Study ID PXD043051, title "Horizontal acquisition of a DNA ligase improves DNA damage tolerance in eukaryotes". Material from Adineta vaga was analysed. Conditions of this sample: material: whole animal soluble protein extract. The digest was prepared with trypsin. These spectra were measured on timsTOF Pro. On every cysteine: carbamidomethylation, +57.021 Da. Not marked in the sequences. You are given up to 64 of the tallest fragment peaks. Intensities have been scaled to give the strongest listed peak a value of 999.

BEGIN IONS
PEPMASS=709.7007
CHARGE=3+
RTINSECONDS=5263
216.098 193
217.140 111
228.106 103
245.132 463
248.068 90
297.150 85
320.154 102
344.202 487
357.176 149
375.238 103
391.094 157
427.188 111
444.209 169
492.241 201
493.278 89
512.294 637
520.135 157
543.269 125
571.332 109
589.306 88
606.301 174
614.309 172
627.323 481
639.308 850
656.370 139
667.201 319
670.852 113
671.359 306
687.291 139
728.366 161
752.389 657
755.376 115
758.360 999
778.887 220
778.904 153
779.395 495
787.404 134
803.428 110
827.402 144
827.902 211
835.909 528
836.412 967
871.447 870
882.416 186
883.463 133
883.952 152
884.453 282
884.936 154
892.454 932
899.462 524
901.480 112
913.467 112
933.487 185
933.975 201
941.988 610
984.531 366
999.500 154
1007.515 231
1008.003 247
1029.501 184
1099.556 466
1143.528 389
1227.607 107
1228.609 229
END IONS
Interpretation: IMVLNTDLQDILMDHSLR (99%)
Mods: none
Error: -2.9 ppm
Explained intensity: 60%
Cleavages seen: 15 of 17
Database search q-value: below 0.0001
Observed mass: 2126.080 Da
Ions assigned: 216.098 internal NT; 217.140 a2+; 245.132 b2+; 344.202 b3+; 357.176 internal DLQ; 375.238 y3+; 444.209 internal LNTD; 512.294 y4+; 571.332 b5+; 614.309 y10++; 627.323 y5+; 670.852 y11++; 728.366 y12++; 758.360 y6+; 778.887 y13++; 787.404 b7+; 827.402 y14-NH3++; 827.902 y14-NH3++ iso1; 835.909 y14++; 836.412 y14++ iso1; 871.447 y7+; 883.463 b8-NH3+; 883.952 y15-NH3++; 884.453 y15-NH3++ iso1; 892.454 y15++; 933.487 y16-NH3++; 941.988 y16++; 984.531 y8+; 1007.515 y17++; 1099.556 y9+; 1227.607 y10+
Probable second peptide in the scan: DCDEFIFWMR, 2+, precursor 709.80. Ions: 391.094 b3+; 492.241 y3+; 520.135 b4+; 639.308 y4+; 667.201 b5+; 752.389 y5+; 899.462 y6+; 1143.528 y8+